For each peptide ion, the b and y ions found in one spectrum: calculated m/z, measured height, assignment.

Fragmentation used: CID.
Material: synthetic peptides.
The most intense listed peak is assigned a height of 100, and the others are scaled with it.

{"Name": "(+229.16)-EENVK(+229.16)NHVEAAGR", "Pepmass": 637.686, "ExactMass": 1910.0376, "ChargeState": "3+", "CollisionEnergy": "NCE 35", "x": [232.140,252.132,303.178,359.213,370.196,374.215,427.217,488.255,503.257,529.816,586.837,602.326,605.846,655.367,701.367,704.901,712.402,739.385,769.422,776.923,804.941,840.459,853.427,868.970,1058.625,1172.668,1210.685], "intensity": [4,1,4,18,4,50,2,24,30,47,72,79,40,87,13,54,40,24,100,37,21,17,21,89,2,2,1], "ion": ["y2","y5(2+)","y3","b1","y7(2+)","y4","y8(2+)","b2","y5","b5(2+)","b6(2+)","y6","y9(2+)","b7(2+)","b4","b8(2+)","y11(2+)","y7","b9(2+)","y12(2+)","b10(2+)","b11(2+)","y8","b12(2+)","b5","b6","y9"]}

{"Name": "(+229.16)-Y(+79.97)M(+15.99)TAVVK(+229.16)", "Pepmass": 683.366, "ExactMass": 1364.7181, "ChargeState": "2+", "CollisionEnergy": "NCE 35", "x": [376.276,473.200,475.344,574.413,620.235,645.450,721.283,746.497,792.320,891.388,893.533,990.457], "intensity": [100,24,92,50,13,35,4,20,15,57,11,63], "ion": ["y1","b1","y2","y3","b2","y4","b3","y5","b4","b5","y6","b6"]}

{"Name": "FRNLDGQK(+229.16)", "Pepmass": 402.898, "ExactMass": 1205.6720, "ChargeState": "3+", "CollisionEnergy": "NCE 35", "x": [252.671,266.156,281.182,304.177,323.669,338.695,352.180,376.276,395.237,416.209,418.220,452.258,504.334,530.309,531.304,561.356,646.331,703.352], "intensity": [7,8,10,3,15,3,21,100,1,18,2,2,3,2,9,4,13,5], "ion": ["y2(2+)","b4(2+)","y3(2+)","b2","b5(2+)","y4(2+)","b6(2+)","y1","y5(2+)","b7(2+)","b3","y6(2+)","y2","y7(2+)","b4","y3","b5","b6"]}